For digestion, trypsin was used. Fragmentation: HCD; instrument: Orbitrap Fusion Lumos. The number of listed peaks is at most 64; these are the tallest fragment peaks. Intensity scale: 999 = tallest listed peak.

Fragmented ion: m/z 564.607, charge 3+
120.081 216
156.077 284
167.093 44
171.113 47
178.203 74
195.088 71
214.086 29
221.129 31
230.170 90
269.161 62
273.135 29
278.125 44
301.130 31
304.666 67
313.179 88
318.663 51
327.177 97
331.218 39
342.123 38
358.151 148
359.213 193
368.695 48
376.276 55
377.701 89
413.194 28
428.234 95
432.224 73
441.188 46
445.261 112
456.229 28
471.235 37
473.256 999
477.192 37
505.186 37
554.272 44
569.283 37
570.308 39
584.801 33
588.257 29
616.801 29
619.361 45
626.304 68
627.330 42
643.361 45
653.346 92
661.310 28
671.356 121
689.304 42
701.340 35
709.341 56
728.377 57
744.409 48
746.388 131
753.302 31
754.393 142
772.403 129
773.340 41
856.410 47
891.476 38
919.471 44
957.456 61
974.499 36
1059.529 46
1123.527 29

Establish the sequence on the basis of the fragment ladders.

The neutral mass calculated from the precursor m/z 564.607 and charge 3+ is 1690.799 Da.

From a start of water plus a proton (19.018), the y ions read from the C-terminal end:
y1 156.077: +137.059 = H
y2 269.161: +113.084 = L/I
y3 432.224: +163.063 = Y
y4 569.283: +137.059 = H
y5 626.304: +57.021 = G
y6 773.340: +147.036 = M(+15.99)
Final y -> MH+: 918.47 = a stretch of undetermined residues

In the b series, reading runs from the N-terminus and begins at a proton (1.007):
b1 359.213: +358.206 = E with the terminal +229.16
b2 473.256: +114.043 = N
b3 570.308: +97.052 = P
b4 671.356: +101.048 = T
b5 772.403: +101.047 = T
b6 919.471: +147.068 = F
b8 1123.527: +204.056 = maybe G + M(+15.99); order not shown

The spectrum is assigned to [TMT6plex]-ENPTTFM[Oxidation]GHYLH, calculated mass 1690.798 Da. The mass differences alone cannot distinguish L from I.

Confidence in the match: 0.99
Marked peaks: 120.081 imm F, 156.077 y_1, 167.093 internal GH-CO, 195.088 internal GH, 230.170 tag ion, 269.161 y_2, 273.135 internal HY-CO, 301.130 internal HY, 331.218 a_1, 342.123 internal M[Oxidation]GH, 358.151 internal GHY, 359.213 b_1, 432.224 y_3, 445.261 a_2, 456.229 b_2-NH3, 471.235 internal GHYL, 473.256 b_2, 505.186 internal M[Oxidation]GHY, 569.283 y_4, 570.308 b_3, 626.304 y_5, 643.361 a_4, 653.346 b_4-H2O, 671.356 b_4, 709.341 y_6-CH4SO, 744.409 a_5, 754.393 b_5-H2O, 772.403 b_5, 773.340 y_6, 856.410 y_7-CH4SO, 891.476 a_6, 919.471 b_6, 957.456 y_8-CH4SO, 1059.529 b_8-CH4SO, 1123.527 b_8